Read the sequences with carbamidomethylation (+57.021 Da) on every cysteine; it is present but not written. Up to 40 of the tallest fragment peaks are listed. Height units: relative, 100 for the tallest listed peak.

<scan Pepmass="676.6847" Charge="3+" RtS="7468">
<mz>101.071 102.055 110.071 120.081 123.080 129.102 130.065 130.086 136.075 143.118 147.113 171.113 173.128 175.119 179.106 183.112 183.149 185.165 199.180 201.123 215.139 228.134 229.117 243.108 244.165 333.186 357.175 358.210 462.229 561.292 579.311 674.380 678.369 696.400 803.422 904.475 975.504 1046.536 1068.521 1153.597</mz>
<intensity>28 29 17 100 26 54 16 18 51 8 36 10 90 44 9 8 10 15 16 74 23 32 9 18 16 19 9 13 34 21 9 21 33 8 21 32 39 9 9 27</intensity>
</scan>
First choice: LNEAAAGLNQAATELVQ(deam)ASR
Assignment confidence: 99%
Other candidates: -
Molecular formula: C84H142N26O32
Mass error: +1.9 ppm
Intensity explained: 32%
Measured neutral mass: 2027.032 Da
Order taken from the database: L1-N2, A4-Q10, A18-S19
Fragment annotation:
* 175.119 = y(1)
* 333.186 = y(3)
* 462.229 = y(4)
* 561.292 = y(5)
* 674.380 = y(6)
* 803.422 = y(7)
* 904.475 = y(8)
* 975.504 = y(9)
* 1046.536 = y(10)
* 228.134 = b(2)
* 357.175 = b(3)
* 101.071 = immonium Q
* 102.055 = immonium E

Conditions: Species of origin: Homo sapiens. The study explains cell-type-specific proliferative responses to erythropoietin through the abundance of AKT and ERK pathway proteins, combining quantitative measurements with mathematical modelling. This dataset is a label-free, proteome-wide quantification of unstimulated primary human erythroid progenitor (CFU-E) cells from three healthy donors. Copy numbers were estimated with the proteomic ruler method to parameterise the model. Sample details: strain: primary erythroid progenitor (CFU-E) cells; material: whole cell lysate; clinical group: healthy donor; treatment: unstimulated, growth factor deprived; method: label-free LC-MS/MS, Q Exactive. Digestion was done with trypsin. The peptide ions were fragmented by HCD.